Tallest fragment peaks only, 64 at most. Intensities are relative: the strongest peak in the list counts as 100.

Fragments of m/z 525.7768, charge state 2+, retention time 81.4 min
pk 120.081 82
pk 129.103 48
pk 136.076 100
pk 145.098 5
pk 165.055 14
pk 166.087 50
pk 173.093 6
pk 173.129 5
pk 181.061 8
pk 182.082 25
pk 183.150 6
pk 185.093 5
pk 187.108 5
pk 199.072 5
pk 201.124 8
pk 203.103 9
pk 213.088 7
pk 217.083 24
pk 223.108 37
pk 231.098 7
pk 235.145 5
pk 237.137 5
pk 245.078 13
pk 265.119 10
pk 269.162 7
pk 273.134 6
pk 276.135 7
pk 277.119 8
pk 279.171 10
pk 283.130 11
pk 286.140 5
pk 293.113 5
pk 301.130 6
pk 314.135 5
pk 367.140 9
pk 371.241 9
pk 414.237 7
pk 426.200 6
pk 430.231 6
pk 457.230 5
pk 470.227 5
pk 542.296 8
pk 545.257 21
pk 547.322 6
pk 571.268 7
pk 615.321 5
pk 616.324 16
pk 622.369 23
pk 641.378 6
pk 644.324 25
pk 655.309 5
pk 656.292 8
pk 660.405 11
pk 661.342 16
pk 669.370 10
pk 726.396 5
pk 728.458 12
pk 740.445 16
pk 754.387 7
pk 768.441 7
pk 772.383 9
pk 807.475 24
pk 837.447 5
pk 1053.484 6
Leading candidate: TEKADVQLF, probability 0.99
Chemical formula: C47H75N11O16
Theoretical neutral mass: 1049.5393 Da
Precursor error: -0.3 ppm
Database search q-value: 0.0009
Taxon: Homo sapiens
Observed mass: 1049.539 Da
Fragment ions: 120.08 immonium F | 166.09 y1 | 203.10 a2 | 213.09 b2-H2O | 231.10 b2 | 273.13 b5++ | 279.17 y2 | 286.14 internal-ADV | 414.24 internal-KADV | 430.23 b4 | 545.26 b5 | 644.32 b6 | 772.38 b7

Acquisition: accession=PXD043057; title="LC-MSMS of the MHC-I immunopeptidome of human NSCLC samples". Origin (species): Homo sapiens. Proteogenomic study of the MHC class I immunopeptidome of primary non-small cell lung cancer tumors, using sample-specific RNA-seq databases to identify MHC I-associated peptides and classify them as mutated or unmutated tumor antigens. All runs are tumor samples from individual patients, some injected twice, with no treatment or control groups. Sample details: material: lung tumor tissue; clinical group: non-small cell lung carcinoma; extract: MHC class I immunoprecipitation (W6/32), eluted peptides. Protease treatment was omitted before the peptides were measured. Source instrument: orbitrap.